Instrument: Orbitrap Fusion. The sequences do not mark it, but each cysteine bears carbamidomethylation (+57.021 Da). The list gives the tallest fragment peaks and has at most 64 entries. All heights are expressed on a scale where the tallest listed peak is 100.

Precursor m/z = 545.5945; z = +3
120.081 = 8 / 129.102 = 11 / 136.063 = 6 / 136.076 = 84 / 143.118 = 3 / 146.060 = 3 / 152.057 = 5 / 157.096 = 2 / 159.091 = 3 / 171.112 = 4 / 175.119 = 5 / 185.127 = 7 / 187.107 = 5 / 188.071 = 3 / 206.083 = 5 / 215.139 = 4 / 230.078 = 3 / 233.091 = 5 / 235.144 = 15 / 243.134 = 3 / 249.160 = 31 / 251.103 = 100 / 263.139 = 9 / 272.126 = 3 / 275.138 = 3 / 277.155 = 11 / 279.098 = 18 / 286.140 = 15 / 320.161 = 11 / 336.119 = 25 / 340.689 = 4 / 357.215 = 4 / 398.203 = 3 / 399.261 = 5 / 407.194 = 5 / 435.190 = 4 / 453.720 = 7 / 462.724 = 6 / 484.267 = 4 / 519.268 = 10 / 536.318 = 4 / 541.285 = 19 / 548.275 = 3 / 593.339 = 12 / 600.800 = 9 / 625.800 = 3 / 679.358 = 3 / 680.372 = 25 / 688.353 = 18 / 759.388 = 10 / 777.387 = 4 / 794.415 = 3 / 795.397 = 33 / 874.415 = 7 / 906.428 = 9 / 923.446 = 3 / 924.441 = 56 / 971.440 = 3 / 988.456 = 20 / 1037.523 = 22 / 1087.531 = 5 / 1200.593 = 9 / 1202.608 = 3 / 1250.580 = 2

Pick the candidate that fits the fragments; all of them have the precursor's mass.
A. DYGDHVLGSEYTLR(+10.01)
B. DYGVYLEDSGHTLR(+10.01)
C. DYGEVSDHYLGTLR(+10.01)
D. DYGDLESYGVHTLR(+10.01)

DYGVYLEDSGHTLR(+10.01), option B. Counting the matched b and y ions gives 4 for A, 17 for B, 4 for C and 5 for D.

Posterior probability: 0.99
Fragment ions: 185.127 is y1, 399.261 is y3, 536.318 is y4, 593.339 is y5, 680.372 is y6, 340.689 is y6(2+), 795.397 is y7, 398.203 is y7(2+), 924.441 is y8, 462.724 is y8(2+), 1037.523 is y9, 519.268 is y9(2+), 1200.593 is y10, 600.800 is y10(2+), 279.098 is b2, 336.119 is b3, 435.190 is b4, 777.387 is y7-H2O, 906.428 is y8-H2O, 453.720 is y8-H2O(2+), 251.103 is a2, 407.194 is a4, 129.102 is int(GV-CO), 157.096 is int(GV), 215.139 is int(TL), 235.144 is int(VY-CO), 243.134 is int(LE), 249.160 is int(YL-CO), 263.139 is int(VY), 277.155 is int(YL), 320.161 is int(YGV), 136.076 is imm Y